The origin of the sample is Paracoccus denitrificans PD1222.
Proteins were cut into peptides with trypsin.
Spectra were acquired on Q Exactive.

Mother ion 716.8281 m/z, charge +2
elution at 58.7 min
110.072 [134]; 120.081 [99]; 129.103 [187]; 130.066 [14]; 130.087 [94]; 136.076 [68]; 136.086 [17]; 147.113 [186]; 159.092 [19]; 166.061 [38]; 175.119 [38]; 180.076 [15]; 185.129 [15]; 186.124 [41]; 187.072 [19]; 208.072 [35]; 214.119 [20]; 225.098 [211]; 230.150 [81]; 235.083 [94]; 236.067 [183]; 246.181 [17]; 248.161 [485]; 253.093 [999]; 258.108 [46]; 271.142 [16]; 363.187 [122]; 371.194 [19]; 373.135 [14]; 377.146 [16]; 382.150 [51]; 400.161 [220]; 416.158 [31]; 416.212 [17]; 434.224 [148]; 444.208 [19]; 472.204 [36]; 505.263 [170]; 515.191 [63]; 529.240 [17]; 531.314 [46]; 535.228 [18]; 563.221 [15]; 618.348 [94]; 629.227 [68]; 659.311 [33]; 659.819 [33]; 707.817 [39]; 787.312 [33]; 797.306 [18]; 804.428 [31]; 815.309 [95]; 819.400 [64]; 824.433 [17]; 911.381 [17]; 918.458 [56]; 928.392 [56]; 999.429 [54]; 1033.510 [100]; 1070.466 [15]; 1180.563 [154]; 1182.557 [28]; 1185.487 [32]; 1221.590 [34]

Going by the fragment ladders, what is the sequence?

The precursor at m/z 716.8281 with charge 2+ has a neutral mass of 1431.642 Da.

In the y series, reading runs from the C-terminus and begins at water plus a proton (19.018):
y1 147.113: +128.095 = K
y2 248.161: +101.048 = T
y3 363.187: +115.026 = D
y4 434.224: +71.037 = A
y5 505.263: +71.039 = A
y6 618.348: +113.085 = L/I
y7 804.428: +186.080 = W
y8 918.458: +114.030 = N
y10 1180.563: +262.105 = possibly D + F (order not shown)
Remainder from the last y ion to MH+: 252.09 = possibly D + H (order not shown)

Take a proton (1.007) as the start and read the b series from the N-terminus:
b2 253.093: +252.086 = possibly D + H (order not shown)
b3 400.161: +147.068 = F
b4 515.191: +115.030 = D
b5 629.227: +114.036 = N
b6 815.309: +186.082 = W
b7 928.392: +113.083 = L/I
b8 999.429: +71.037 = A
b9 1070.466: +71.037 = A
b10 1185.487: +115.021 = D
The gap from the last b ion to the whole peptide (MH+, less water) is 229.15, which corresponds to possibly K + T (order not shown)

Result: {252.086}FDNWLAADTK, incomplete where a mass is shown. Leu and Ile weigh the same, so both are written L.

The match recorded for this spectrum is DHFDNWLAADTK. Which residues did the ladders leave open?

DH accounts for the 252.086 gap (calc. 252.086).
The whole peptide comes to 1431.642 Da, against 1431.642 measured.

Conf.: 0.99
Annotated peaks: y1 at 147.113, y2 at 248.161, y3 at 363.187, y4 at 434.224, y5 at 505.263, y6 at 618.348, y7 at 804.428, y8 at 918.458, y9 at 1033.510, y10 at 1180.563, y11²⁺ at 659.311, b2 at 253.093, b3 at 400.161, b4 at 515.191, b5 at 629.227, b6 at 815.309, b7 at 928.392, b8 at 999.429, b9 at 1070.466, b10 at 1185.487, y1-H2O at 129.103, y1-NH3 at 130.087, y2-H2O at 230.150, y4-H2O at 416.212, b2-H2O at 235.083, b3-H2O at 382.150, b6-H2O at 797.306, b7-NH3 at 911.381, a2 at 225.098, a6 at 787.312, precursor-H2O²⁺ at 707.817, internal LA at 185.129, internal AD at 187.072, internal AAD at 258.108, internal LAAD at 371.194, internal FDN at 377.146, internal DNW at 416.158, internal DNWL at 529.240, internal FDNW at 563.221, Imm-H at 110.072, Imm-F at 120.081, Imm-W at 159.092, y11²⁺ 13C at 659.819